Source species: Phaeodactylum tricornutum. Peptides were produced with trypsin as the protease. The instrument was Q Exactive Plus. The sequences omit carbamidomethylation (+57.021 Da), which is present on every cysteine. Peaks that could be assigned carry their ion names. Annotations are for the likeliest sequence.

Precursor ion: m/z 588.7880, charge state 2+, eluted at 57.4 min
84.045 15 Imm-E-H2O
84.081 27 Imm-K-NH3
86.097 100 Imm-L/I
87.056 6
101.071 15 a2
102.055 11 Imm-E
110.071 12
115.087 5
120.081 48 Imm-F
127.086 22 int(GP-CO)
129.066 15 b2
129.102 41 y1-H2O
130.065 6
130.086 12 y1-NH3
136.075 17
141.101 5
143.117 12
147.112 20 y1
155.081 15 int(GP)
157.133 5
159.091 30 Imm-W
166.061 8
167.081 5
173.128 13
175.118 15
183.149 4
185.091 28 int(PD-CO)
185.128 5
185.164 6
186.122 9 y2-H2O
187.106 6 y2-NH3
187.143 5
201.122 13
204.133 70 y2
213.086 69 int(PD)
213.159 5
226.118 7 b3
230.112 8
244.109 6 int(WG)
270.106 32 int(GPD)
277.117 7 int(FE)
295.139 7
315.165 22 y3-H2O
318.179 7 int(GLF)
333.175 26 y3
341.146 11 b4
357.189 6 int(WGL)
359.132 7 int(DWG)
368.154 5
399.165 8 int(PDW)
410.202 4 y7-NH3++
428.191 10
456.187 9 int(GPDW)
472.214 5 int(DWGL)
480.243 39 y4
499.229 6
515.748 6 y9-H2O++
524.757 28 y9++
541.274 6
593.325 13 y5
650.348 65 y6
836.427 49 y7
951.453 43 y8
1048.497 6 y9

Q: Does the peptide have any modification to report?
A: No reportable modification.

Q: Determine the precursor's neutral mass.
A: With 1.00728 as the proton mass, (m/z − 1.00728) × 2 = 1175.561 Da.

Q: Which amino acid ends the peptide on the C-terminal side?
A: It is lysine (K).

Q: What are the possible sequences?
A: AGPDWGLFEGK [almost certain]

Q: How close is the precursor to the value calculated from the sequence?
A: Computed m/z 588.7878, giving +0.3 ppm error.

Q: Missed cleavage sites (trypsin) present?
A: The peptide contains none.